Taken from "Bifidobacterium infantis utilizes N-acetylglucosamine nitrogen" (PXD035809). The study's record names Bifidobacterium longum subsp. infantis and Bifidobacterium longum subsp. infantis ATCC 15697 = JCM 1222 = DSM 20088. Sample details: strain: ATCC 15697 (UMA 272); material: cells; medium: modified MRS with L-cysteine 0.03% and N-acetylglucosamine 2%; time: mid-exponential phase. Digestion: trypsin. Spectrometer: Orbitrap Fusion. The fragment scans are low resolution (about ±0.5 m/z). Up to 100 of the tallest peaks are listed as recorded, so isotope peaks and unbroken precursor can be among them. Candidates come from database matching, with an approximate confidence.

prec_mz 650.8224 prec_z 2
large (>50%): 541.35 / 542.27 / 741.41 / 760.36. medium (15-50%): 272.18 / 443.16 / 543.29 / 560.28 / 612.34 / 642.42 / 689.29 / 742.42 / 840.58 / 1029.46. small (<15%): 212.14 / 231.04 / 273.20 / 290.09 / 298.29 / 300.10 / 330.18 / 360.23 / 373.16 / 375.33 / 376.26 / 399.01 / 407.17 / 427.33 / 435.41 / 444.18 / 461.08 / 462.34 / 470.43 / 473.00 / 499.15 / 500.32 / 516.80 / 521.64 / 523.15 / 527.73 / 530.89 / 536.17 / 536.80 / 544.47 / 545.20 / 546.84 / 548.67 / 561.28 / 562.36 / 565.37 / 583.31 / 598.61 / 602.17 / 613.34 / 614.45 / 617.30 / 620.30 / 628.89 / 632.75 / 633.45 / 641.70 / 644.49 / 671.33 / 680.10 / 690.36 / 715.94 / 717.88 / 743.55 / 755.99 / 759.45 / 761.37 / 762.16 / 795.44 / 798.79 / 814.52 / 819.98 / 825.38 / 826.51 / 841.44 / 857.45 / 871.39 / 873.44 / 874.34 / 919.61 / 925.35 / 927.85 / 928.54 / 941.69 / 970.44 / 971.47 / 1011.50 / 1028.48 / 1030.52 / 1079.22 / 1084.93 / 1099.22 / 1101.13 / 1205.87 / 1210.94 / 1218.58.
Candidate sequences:
* [Acetyl]-TDTTVEAPATPR	0.99
PTMs: acetylation on the N-terminus
Chemical formula: C54H89N15O22
Monoisotopic mass: 1299.6307 Da
Mass error: -0.3 ppm
Intensity explained: 69%
Bond coverage: 8 of 11
From protein: Large ribosomal subunit protein uL5 (rplE, B7GNC8)
Species: Bifidobacterium longum
Observed mass: 1299.630 Da
Order taken from the database: T1-T3, P11-R12
Peaks accounted for: {"272.18": "y2", "360.23": "b3", "373.16": "y3", "427.33": "y4-NH3", "443.16": "b4-H2O", "461.08": "b4", "541.35": "y5", "560.28": "b5", "561.28": "b5 13C", "612.34": "y6", "613.34": "y6 13C", "641.70": "parent-H2O++", "671.33": "b6-H2O", "689.29": "b6", "690.36": "b6 13C", "741.41": "y7", "742.42": "y7 13C", "760.36": "b7", "761.37": "b7 13C", "840.58": "y8", "841.44": "y8 13C", "857.45": "b8", "928.54": "b9", "1029.46": "b10", "1030.52": "b10 13C"}